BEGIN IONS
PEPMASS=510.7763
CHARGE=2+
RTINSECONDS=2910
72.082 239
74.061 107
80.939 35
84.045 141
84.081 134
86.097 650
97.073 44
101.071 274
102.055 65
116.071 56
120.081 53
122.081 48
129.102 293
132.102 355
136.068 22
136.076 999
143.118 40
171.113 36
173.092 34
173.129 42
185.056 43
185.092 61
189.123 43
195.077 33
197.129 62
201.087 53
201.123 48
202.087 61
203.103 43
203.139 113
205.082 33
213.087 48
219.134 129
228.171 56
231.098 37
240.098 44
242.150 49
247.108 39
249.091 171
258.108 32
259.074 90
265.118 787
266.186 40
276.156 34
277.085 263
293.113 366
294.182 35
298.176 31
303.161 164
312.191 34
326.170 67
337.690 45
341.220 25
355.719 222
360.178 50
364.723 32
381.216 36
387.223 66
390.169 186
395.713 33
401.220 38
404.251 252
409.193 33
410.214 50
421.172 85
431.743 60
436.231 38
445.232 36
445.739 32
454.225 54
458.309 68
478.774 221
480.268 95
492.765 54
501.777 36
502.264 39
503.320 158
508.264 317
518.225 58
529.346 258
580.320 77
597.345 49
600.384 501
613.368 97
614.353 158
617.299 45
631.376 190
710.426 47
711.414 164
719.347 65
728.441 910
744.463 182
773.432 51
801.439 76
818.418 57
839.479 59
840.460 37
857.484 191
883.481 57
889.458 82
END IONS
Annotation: y1 (132.102) | y2 (203.139) | y4 (458.309) | y5 (529.346) | y6 (600.384) | y7 (728.441) | y7^2 (364.723) | y8 (857.484) | b2 (293.113) | b3 (421.172) | b6 (719.347) | b6^2 (360.178) | b7 (818.418) | b8 (889.458) | b8^2 (445.232) | y7-NH3 (711.414) | y8-H2O (839.479) | y8-NH3 (840.460) | a2 (265.118) | prec-H2O^2 (501.777) | prec-NH3^2 (502.264) | int VA-CO (143.118) | int VA (171.113) | int EQ-H2O (240.098) | int EQ (258.108) | immonium V (72.082) | immonium E-H2O (84.045) | immonium L/I (86.097) | immonium Q (101.071) | immonium E (102.055) | immonium Y (136.076)
Peptide call: YEQAARVAI
Confidence in the match: 0.99
PTMs: none
Elemental formula: C45H73N13O14
Calculated monoisotopic mass: 1019.5400 Da
Precursor mass error: -1.9 ppm
Matched intensity: 54%
Backbone bonds with an ion: 8 of 8
Organism: Homo sapiens
Measured neutral mass: 1019.538 Da

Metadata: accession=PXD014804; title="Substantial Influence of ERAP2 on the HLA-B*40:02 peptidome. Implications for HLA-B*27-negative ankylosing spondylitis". The sample was taken from Homo sapiens. Which protease was used? None; the peptides were measured undigested. Spectra were recorded on Q Exactive using HCD fragmentation.